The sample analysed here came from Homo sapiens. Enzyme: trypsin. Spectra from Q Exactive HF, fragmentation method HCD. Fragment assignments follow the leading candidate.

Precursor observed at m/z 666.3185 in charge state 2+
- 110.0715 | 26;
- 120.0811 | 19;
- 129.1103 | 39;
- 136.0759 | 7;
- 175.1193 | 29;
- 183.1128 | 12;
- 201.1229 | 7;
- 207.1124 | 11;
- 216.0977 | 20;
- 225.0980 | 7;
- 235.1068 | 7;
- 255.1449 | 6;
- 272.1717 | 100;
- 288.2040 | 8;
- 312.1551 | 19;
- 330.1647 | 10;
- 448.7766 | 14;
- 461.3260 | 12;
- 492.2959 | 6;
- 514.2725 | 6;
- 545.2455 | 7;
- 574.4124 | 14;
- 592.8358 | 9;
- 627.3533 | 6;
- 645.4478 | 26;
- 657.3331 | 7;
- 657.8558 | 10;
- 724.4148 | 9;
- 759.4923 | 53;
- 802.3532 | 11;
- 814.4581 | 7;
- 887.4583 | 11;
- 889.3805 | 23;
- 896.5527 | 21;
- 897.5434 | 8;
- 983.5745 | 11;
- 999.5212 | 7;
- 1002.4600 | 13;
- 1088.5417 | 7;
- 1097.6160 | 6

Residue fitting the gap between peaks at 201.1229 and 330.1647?
Gap 129.0418: glutamate (E), residue mass 129.0426.

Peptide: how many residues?
12 residues in total.

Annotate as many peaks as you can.
175.1193 y1+; 272.1717 y2+; 802.3532 y7+; 889.3805 y8+; 1002.4600 y9+; 201.1229 b2+; 330.1647 b3+; 255.1449 y2-NH3+; 183.1128 b2-H2O+; 312.1551 b3-H2O+

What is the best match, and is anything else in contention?
ISELSGC[Carbamidomethyl]TPDPR
Match probability: 99%

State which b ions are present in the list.
b2 and b3.

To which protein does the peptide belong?
L-2-hydroxyglutarate dehydrogenase, mitochondrial (L2HGDH, Q9H9P8), residues 266 to 277.

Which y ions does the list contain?
y1, y2, y7, y8 and y9.

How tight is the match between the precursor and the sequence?
Calculated m/z 666.3166 implies an error of +2.8 ppm.